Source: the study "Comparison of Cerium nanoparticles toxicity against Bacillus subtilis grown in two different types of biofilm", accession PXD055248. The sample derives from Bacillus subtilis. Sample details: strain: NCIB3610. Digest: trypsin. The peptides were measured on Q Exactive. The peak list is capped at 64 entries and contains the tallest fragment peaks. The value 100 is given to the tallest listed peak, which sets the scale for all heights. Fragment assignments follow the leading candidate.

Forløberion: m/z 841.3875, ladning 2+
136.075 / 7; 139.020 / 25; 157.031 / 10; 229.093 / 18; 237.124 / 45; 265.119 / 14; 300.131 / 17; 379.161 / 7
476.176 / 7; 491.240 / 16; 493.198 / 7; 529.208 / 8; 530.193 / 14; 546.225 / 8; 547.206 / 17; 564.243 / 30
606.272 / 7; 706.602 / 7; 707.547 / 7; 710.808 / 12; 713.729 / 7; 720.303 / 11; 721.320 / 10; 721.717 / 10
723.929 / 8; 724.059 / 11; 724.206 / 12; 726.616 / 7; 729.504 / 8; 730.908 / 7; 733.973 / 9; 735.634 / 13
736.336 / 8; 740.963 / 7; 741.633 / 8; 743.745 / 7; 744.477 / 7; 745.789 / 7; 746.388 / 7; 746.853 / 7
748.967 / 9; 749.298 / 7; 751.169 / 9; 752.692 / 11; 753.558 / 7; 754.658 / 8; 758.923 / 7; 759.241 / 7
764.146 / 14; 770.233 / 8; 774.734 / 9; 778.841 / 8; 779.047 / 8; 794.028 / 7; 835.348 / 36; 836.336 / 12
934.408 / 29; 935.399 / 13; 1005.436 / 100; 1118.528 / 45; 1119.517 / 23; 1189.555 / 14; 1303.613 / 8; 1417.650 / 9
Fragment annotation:
* 491.240 = y5
* 606.272 = y6 +D
* 720.303 = y7 +N
* 835.348 = y8 +D
* 934.408 = y9 +V
* 1005.436 = y10 +A
* 1118.528 = y11 +I
* 1189.555 = y12 +A
* 1303.613 = y13 +N
* 1417.650 = y14 +N
* 265.119 = b2 +TY
* 379.161 = b3 +N
* 493.198 = b4 +N
* 564.243 = b5 +A
* 476.176 = b4-NH3
* 546.225 = b5-H2O
* 547.206 = b5-NH3
* 237.124 = a2
* 229.093 = internal NN
* 300.131 = internal NNA
* 136.075 = immonium Y
Putative IDs: {"TYNNAIAVDNDGSEAK": "firm"}
PTMs: none; Monoisotopic mass: 1680.7591 Da; Precursor mass error: +0.8 ppm; Intensity explained: 52%; Cleavages seen: 10 of 15; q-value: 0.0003; Source protein: Alkaline phosphatase 3 (phoB, P19405); Location: 114-129; Precursor neutral mass: 1680.760 Da